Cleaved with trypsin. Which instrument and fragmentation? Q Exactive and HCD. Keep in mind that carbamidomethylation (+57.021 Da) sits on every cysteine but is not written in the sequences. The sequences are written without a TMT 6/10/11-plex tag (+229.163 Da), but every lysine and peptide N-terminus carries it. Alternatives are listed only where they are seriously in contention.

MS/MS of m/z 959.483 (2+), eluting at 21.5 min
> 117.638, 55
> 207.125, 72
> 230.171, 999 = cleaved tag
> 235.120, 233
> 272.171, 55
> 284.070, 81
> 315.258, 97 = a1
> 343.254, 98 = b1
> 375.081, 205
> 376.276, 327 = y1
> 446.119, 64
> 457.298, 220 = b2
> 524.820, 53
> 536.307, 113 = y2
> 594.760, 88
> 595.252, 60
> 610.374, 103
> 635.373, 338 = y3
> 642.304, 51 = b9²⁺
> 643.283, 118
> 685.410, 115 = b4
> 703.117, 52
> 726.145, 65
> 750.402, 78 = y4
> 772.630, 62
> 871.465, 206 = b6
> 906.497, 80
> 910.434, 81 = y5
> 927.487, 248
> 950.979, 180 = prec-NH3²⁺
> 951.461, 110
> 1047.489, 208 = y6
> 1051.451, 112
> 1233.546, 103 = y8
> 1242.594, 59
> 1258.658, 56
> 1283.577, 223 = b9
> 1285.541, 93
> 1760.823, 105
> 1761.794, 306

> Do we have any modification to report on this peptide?
No modification to report.

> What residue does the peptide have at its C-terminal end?
K = lysine.

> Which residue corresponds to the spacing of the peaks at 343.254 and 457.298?
Here the gap is 114.044, a match for asparagine (N) with its residue mass of 114.043.

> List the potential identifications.
1) LNVEGEHCDVCK (very strong)

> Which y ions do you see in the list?
y1, y2, y3, y4, y5, y6 and y8.

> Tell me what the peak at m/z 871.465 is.
The identity of the m/z 871.465 peak is b6: the first 6 residues (LNVEGE), charge 1+.

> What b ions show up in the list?
b1, b2, b4, b6 and b9.